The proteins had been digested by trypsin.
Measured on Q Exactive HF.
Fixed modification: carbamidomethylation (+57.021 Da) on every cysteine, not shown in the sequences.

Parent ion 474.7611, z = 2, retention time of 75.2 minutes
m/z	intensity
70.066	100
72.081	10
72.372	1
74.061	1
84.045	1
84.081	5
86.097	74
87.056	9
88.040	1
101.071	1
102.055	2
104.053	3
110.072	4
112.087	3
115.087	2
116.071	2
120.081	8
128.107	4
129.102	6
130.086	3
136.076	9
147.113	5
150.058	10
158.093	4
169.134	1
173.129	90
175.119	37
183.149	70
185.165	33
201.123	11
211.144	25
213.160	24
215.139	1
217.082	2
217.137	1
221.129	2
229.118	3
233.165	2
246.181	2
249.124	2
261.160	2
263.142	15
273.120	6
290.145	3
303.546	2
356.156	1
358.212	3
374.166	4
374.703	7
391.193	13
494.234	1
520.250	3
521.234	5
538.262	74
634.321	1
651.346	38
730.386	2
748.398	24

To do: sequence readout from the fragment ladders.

Precursor neutral mass is 947.508 Da (m/z 474.7611, charge state 2+).

The y-ion series, read from the C-terminus, with a start of 19.018 (water plus a proton):
y1 175.119: +156.101 = R
y2 290.145: +115.026 = D
y3 391.193: +101.048 = T
y4 538.262: +147.069 = F
y5 651.346: +113.084 = L/I
y6 748.398: +97.052 = P
Going from the last y ion to the whole peptide (MH+): 200.12 = a gap (could be L/I + S, or T + V, in either order)

The steps fix [200.12 Da]PLFTDR, where a mass stands for residues that they leave open. Leu and Ile weigh the same, so both are written L.

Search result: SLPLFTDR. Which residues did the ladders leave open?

200.12 Da is SL, whose residues add up to 200.116.
The peptide's calculated mass is 947.508 Da.

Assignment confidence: confident, 99%
Fragment matches:
y1	175.12
y2	290.15
y3	391.19
y4	538.26
y5	651.35
y6	748.40
y6^2+	374.70
b2	201.12
y1-17	158.09
y2-17	273.12
y3-17	374.17
y4-18	520.25
y4-17	521.23
y5-17	634.32
y6-18	730.39
a2	173.13
LP-28 internal	183.15
LP internal	211.14
TD internal	217.08
FT-28 internal	221.13
LF-28 internal	233.17
FT internal	249.12
LF internal	261.16
PLF internal	358.21
imm(P)	70.07
imm(T)	74.06
imm(L/I)	86.10
imm(D)	88.04
imm(R-17)	112.09
imm(F)	120.08